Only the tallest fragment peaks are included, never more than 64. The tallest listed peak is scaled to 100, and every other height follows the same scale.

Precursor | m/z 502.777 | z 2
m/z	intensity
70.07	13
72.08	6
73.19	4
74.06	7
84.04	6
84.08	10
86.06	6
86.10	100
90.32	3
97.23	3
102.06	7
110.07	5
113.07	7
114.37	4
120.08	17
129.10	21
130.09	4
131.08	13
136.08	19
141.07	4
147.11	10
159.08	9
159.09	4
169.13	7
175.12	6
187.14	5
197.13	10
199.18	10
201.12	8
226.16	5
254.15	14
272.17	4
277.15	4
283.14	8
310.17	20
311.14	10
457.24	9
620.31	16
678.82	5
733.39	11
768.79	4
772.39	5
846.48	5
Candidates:
  GTLLYFYK (0.99)
Monoisotopic mass: 1003.5379 Da
Cleavages seen: 6 of 7
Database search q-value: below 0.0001
Residues whose order the peaks leave open: G1-T2
Explained peaks:
- 74.06: immonium T
- 84.08: immonium K-NH3
- 86.10: immonium L/I
- 120.08: immonium F
- 129.10: y(1)-H2O
- 130.09: y(1)-NH3
- 131.08: a(2)
- 136.08: immonium Y
- 141.07: b(2)-H2O
- 147.11: y(1)
- 159.08: b(2)
- 254.15: b(3)-H2O
- 277.15: internal-LY
- 283.14: internal-YF-CO
- 310.17: y(2)
- 311.14: internal-YF
- 457.24: y(3)
- 620.31: y(4)
- 733.39: y(5)

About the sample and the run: Sample species: Diaphorina citri. The proteins were cleaved with trypsin. MS instrument: Q Exactive.